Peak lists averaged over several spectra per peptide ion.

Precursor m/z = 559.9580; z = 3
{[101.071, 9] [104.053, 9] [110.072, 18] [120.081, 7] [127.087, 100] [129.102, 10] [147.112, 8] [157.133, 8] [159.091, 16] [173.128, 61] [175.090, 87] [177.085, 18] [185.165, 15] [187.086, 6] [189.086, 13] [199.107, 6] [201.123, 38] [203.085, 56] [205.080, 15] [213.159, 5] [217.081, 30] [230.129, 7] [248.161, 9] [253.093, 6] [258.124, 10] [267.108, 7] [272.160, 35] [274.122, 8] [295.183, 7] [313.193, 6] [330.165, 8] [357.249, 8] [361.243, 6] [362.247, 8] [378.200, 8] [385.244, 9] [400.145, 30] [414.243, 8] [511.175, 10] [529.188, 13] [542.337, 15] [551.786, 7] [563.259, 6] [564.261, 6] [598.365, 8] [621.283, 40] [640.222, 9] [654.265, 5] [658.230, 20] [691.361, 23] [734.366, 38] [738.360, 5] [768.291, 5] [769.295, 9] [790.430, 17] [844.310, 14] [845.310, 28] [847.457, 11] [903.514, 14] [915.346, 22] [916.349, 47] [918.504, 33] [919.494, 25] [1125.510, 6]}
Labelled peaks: 147.11 [y1] | 738.36 [y6] | 129.10 [y1-H2O] | 201.12 [y2-NH3] | 101.07 [immonium Q] | 110.07 [immonium H] | 120.08 [immonium F]
Candidate: KHQFAQSLN(+0.98)YEIAK (0.60)

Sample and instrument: The biological source of the sample is Escherichia coli. Frag. method: HCD.